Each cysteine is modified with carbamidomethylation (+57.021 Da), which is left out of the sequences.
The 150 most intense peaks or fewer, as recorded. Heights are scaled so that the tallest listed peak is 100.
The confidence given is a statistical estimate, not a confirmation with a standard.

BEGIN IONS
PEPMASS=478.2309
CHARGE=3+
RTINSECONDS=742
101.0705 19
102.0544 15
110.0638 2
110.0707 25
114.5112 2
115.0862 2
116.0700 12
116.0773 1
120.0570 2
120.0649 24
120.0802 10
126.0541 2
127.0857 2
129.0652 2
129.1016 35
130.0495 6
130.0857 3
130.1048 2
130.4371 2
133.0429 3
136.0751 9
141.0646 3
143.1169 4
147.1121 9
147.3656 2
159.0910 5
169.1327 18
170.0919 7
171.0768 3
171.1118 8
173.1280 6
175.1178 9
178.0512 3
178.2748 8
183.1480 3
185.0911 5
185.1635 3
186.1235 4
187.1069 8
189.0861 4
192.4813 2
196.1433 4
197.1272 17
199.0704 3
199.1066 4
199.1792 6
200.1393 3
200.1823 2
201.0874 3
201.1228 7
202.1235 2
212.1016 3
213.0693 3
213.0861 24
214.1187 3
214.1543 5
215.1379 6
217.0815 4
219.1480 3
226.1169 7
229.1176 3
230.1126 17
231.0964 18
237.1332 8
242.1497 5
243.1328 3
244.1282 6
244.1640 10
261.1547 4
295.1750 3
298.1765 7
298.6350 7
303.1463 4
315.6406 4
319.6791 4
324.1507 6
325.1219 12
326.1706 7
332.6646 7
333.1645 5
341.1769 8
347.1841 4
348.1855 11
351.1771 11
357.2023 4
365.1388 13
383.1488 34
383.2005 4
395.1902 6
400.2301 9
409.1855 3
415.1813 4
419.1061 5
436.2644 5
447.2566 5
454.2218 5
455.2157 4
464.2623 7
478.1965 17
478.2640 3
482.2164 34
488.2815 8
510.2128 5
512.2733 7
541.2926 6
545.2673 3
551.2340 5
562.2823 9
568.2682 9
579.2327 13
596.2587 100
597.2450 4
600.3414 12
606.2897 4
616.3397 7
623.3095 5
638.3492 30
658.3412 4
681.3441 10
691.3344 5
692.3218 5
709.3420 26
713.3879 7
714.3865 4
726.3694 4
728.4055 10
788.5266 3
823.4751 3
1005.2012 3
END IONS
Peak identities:
147.11: y1
261.15: y2
348.19: y3
447.26: y4
562.28: y5
691.33: y6
568.27: y10++
201.12: b2
298.18: b3
129.10: y1-H2O
130.09: y1-NH3
244.13: y2-NH3
510.21: y9-NH3++
173.13: a2
102.05: Imm-E
130.10: y1-H2O 13C
Proposed sequence: ISPVEESEDVSNK
Confidence: 90%
Mods: none
Elemental formula: C59H97N15O26
Precursor mass error: -1.4 ppm
Matched intensity: 13%
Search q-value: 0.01
Source protein: Syndecan-4 (SDC4, P31431)
Position in protein: 116-128
Protein's organism: Homo sapiens
Order not shown by the fragments: I1-S2, V4-S7

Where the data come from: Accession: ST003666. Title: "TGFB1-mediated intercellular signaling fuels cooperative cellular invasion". The specimen is from Homo sapiens. The study asks how leader and follower cell subpopulations, isolated from a collectively invading cancer cell population by image-guided selection (SaGA), communicate during cooperative invasion. Conditioned media from the two subpopulations were compared by label-free proteomics to define differences in their secreted proteins. The sample: material: conditioned medium; strain: leader subpopulation. Protein cleavage by trypsin. The mass spectrometer used was Thermo Orbitrap Fusion Lumos Tribrid, with HCD as the fragmentation method.